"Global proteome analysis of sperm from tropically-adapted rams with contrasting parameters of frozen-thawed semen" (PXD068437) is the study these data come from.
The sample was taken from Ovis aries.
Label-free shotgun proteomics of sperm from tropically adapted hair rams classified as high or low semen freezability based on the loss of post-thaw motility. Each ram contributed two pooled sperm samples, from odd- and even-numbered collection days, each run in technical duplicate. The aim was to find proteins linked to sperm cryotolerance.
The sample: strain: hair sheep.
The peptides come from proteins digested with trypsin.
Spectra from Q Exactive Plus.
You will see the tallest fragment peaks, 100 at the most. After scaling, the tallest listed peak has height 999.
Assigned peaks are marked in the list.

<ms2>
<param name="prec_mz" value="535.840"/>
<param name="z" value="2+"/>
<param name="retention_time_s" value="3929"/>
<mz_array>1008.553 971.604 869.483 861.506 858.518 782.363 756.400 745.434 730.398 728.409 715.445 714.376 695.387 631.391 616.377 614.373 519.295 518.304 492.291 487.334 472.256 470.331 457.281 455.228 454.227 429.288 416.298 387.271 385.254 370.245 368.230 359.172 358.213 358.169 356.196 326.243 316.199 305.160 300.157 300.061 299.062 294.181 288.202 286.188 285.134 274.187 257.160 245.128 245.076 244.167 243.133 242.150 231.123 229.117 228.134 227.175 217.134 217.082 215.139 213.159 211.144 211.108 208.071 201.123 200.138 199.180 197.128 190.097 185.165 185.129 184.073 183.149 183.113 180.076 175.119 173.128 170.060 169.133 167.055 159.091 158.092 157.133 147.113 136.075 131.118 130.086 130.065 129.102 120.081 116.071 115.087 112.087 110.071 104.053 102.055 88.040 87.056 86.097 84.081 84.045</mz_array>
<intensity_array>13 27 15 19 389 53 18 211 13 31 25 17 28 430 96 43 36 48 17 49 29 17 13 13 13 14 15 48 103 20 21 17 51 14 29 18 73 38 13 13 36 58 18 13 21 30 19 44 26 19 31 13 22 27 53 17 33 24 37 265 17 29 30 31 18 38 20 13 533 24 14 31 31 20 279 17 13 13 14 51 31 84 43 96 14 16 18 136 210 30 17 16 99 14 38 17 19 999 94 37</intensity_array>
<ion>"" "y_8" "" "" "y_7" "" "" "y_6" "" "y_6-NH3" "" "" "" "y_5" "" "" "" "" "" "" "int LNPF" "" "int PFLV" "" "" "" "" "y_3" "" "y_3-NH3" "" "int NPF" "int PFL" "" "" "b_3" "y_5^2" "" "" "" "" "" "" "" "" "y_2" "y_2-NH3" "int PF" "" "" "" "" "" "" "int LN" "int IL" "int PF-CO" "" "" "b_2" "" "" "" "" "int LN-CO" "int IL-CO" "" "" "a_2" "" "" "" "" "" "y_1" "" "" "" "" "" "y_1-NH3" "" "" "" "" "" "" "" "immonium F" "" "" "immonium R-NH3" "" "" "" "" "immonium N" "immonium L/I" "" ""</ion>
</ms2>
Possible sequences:
- VILNPFLVR (99%)
Modified residues: none | Explained intensity: 64% | Bond coverage: 7 of 8 | Measured neutral mass: 1069.665 Da | Order not fixed by the main ion series: P5-F6